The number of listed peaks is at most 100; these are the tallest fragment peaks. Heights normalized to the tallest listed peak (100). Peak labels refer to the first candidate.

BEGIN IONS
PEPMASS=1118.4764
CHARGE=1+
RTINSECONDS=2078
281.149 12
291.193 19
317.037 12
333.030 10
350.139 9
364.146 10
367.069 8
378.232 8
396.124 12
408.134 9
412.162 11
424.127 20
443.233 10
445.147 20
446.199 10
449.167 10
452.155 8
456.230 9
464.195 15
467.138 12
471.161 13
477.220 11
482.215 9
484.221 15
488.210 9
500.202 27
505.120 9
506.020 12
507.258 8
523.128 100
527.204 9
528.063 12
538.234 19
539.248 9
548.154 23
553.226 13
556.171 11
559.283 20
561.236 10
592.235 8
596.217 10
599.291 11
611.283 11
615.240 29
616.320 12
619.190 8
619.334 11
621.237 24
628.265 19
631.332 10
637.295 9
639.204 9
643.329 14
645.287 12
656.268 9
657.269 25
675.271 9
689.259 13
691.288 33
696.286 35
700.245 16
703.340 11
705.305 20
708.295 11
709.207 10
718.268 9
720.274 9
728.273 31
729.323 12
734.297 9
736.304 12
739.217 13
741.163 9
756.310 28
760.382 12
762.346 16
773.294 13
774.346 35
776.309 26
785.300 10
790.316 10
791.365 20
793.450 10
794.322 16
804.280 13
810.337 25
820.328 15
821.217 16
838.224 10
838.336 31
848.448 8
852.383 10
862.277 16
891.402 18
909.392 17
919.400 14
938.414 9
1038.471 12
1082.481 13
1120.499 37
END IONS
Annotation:
y2 281.149
y6 645.287
b4 561.236
b6 675.271
b7 838.336
b6-H2O 657.269
b7-H2O 820.328
b8-H2O 919.400
a3 446.199
a7 810.337
Candidates:
1) FYYSGGYVY (highly likely, 90%)
Modifications: none; Formula: C57H67N9O15; Precursor mass error: -5.8 ppm; Intensity explained: 11%; Taxon: Homo sapiens

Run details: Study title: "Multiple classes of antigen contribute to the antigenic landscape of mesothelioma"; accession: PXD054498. Source species: Homo sapiens. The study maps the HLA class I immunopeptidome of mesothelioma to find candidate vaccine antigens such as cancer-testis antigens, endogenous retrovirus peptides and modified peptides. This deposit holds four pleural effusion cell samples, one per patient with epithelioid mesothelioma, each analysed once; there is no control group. Sample details: material: pleural effusion cells; clinical group: epithelioid malignant pleural mesothelioma; extract: HLA class I peptides (W6/32 immunoprecipitation). The experiment did not involve protease digestion of the sample. Instrument used: Bruker Daltonics timsTOF series.